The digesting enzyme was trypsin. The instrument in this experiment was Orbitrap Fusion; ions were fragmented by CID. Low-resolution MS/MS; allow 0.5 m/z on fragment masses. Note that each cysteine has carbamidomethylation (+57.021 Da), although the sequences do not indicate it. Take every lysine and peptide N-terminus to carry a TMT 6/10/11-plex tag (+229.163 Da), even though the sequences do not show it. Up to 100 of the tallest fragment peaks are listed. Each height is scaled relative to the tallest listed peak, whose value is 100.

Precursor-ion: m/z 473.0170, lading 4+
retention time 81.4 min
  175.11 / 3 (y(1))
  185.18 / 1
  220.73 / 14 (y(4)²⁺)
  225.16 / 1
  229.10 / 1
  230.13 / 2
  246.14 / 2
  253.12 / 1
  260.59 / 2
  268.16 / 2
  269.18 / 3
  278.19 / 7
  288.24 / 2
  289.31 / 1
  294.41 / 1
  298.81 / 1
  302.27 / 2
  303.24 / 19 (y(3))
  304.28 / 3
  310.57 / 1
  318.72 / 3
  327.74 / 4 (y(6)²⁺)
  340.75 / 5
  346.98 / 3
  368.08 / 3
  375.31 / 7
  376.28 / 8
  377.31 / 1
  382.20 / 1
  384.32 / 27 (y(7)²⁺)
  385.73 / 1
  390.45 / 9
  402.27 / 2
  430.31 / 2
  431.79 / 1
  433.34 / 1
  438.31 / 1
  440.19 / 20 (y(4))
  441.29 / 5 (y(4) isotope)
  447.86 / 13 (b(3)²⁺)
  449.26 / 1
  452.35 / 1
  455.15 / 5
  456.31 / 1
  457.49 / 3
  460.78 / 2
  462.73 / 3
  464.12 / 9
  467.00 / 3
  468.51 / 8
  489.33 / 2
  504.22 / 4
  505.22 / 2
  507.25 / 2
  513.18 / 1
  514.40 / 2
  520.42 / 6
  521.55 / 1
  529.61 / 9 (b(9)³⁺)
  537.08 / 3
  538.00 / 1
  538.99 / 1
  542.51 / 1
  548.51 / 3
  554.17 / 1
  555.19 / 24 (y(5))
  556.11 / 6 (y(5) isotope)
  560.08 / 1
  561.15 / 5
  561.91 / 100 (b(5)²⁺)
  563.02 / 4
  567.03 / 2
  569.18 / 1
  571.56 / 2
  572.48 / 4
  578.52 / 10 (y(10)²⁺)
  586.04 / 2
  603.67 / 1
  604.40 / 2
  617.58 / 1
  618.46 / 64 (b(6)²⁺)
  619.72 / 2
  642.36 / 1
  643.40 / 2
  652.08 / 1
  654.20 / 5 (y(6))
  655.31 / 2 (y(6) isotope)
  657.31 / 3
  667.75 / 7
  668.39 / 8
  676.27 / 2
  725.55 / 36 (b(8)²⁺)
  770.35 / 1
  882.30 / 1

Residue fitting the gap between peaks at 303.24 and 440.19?
Spacing 136.95 -> histidine (H), residue mass 137.06.

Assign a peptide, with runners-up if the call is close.
* KFCLDLVDHGAR 99%

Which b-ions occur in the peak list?
b3, b5, b6, b8 and b9.

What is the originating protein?
Uncharacterized protein (PAPYR_12269, A0ABQ8U244), residues 171 to 182.

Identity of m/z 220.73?
The annotation at m/z 220.73 is y(4)²⁺, which stands for the last 4 residues (HGAR), charge 2+.